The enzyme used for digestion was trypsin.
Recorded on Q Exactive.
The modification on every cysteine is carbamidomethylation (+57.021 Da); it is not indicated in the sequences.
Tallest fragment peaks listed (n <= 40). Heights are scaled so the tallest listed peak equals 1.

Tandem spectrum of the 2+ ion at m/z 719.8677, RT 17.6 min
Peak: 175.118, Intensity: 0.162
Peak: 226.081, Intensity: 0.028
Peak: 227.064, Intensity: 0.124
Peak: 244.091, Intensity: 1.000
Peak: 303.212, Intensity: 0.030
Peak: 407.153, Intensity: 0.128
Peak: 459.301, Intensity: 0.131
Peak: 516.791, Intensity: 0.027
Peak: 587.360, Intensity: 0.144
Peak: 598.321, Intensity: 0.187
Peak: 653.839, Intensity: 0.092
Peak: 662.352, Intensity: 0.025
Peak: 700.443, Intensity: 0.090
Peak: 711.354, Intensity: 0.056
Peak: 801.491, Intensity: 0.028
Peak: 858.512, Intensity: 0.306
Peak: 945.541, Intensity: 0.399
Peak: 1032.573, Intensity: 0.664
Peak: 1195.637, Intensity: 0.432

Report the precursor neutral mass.
(m/z − 1.00728) × 2 = 1437.721 Da.

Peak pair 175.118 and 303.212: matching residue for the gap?
The gap comes to 128.094. The residue that fits is lysine (K), residue mass 128.095.

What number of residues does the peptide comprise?
Its length is 13 residues.

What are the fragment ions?
175.12 y1, 303.21 y2, 459.30 y4, 587.36 y5, 700.44 y6, 801.49 y7, 858.51 y8, 945.54 y9, 1032.57 y10, 516.79 y10²⁺, 1195.64 y11, 598.32 y11²⁺, 662.35 y12²⁺, 244.09 b2, 407.15 b3, 653.84 y12-NH3²⁺, 226.08 b2-H2O, 227.06 b2-NH3, 711.35 parent-NH3²⁺

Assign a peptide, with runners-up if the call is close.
{"DQYSSGTIQGVKR": "99%"}

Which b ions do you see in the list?
b2 and b3.

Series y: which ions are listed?
y1, y2, y4, y5, y6, y7, y8, y9, y10, y11 and y12.

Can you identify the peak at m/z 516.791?
The peak at m/z 516.791 belongs to y10²⁺, i.e. the last 10 residues (SSGTIQGVKR), charge 2+.

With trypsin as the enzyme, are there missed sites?
The number of missed sites is 1: after K12.